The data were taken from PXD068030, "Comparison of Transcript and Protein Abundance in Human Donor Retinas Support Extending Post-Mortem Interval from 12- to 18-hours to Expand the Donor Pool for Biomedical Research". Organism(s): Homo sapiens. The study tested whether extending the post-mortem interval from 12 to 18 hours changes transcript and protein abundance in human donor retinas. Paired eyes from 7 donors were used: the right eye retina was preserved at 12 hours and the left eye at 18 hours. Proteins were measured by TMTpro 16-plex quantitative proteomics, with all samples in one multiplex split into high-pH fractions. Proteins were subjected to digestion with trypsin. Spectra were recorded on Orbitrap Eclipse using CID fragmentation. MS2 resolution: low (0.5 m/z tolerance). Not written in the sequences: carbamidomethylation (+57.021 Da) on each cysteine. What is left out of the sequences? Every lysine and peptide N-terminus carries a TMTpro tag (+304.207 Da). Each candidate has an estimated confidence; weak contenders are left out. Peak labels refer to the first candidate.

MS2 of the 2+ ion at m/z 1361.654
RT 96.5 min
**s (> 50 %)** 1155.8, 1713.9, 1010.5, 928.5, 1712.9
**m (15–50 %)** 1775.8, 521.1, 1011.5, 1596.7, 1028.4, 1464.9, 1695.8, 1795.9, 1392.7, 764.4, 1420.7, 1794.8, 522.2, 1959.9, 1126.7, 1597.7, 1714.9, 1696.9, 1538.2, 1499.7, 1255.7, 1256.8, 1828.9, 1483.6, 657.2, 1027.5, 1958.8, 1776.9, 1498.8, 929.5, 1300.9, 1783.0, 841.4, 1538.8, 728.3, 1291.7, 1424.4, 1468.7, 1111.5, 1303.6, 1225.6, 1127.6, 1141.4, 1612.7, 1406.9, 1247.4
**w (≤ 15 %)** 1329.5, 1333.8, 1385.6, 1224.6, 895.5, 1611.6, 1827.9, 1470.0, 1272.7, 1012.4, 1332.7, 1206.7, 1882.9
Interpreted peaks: 728.3 (y5+) | 841.4 (y6+ +L) | 928.5 (y7+ +S) | 1027.5 (y8+ +V) | 1126.7 (y9+ +V) | 1255.7 (y10+ +E) | 1498.8 (y12+ +NE) | 1712.9 (y14+ +TL) | 1827.9 (y15+ +D) | 1958.8 (y16+ +M) | 764.4 (b4+) | 895.5 (b5+ +M) | 1010.5 (b6+ +D) | 1111.5 (b7+ +T) | 1224.6 (b8+ +L) | 1596.7 (b11+ +NEE) | 1695.8 (b12+ +V) | 1794.8 (b13+ +V) | 1206.7 (b8-H2O+) | 929.5 (y7+ iso1) | 1011.5 (b6+ iso1) | 1127.6 (y9+ iso1) | 1256.8 (y10+ iso1) | 1597.7 (b11+ iso1) | 1696.9 (b12+ iso1) | 1795.9 (b13+ iso1) | 1959.9 (y16+ iso1)
Candidates, best first: {"GCIEMDTLNEEVVSLYNFER": "99%"}
Calculated mass: 2721.2951 Da
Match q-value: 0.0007
Observed mass: 2721.293 Da
Residues whose order the peaks leave open: G1-E4, N9-E10, Y16-R20